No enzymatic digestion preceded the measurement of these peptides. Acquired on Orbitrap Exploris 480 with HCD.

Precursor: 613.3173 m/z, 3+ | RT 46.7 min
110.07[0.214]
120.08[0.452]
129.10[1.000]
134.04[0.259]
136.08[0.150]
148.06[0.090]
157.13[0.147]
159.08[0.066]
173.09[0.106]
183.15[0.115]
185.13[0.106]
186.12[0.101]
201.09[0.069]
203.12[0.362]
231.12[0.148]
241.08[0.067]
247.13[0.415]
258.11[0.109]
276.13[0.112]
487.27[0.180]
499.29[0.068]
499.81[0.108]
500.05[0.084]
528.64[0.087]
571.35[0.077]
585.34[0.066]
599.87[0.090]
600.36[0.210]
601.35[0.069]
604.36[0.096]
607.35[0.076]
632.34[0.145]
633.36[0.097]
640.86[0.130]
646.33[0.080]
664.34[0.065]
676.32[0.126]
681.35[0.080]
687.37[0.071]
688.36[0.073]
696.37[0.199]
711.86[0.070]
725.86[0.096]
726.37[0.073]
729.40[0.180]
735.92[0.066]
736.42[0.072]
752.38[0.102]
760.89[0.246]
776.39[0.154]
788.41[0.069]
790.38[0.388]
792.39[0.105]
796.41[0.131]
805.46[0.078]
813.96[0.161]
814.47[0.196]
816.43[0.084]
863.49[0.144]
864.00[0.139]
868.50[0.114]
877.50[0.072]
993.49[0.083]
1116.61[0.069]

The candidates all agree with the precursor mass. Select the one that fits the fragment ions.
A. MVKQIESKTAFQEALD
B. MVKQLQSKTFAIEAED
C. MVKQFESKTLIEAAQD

Selected: A, MVKQIESKTAFQEALD.

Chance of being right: 99%
Marked peaks: 120.08 (F immonium) | 134.04 (y1) | 203.12 (a2) | 231.12 (b2) | 247.13 (y2) | 487.27 (b4) | 499.29 (internal KQIE) | 600.36 (b5) | 632.34 (b11++) | 687.37 (b12-H2O++) | 696.37 (b12++) | 729.40 (b6) | 752.38 (b13-NH3++) | 760.89 (b13++) | 796.41 (b14++) | 816.43 (b7) | 1116.61 (b10)